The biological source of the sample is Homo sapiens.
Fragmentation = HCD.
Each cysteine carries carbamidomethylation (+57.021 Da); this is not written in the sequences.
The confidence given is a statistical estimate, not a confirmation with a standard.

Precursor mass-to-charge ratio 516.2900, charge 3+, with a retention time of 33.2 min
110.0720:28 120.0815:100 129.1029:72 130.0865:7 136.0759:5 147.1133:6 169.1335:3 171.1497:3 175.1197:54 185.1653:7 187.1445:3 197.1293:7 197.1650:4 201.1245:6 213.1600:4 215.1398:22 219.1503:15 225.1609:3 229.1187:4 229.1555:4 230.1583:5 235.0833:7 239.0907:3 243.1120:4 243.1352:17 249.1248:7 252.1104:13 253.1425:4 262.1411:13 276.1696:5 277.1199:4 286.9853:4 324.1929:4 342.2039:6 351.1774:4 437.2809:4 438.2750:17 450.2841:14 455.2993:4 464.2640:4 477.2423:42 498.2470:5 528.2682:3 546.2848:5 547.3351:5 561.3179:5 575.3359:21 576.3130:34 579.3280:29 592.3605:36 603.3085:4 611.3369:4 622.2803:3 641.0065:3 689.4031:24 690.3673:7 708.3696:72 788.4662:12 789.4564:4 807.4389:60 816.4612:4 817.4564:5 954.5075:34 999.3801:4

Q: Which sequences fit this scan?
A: {"RLVSHFVEEFKR": "99%"}

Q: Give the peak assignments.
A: [(110.0720, "imm H"), (120.0815, "imm F"), (175.1197, "y1"), (185.1653, "internal LV-CO"), (201.1245, "internal VE-CO"), (213.1600, "internal LV"), (229.1187, "internal VE"), (249.1248, "internal EF-CO"), (276.1696, "internal FK"), (277.1199, "internal EF"), (450.2841, "y3"), (546.2848, "y8 2+"), (561.3179, "y4-H2O"), (579.3280, "y4"), (708.3696, "y5"), (807.4389, "y6"), (954.5075, "y7")]

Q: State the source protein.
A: Heat shock 70 kDa protein 1-like (HSPA1L, P34931), residues 238 to 249.

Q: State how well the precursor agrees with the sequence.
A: Theoretical m/z = 516.2878, thus error = +4.2 ppm.

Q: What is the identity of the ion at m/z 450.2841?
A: m/z 450.2841 is y3: the last 3 residues (FKR), charge 1+.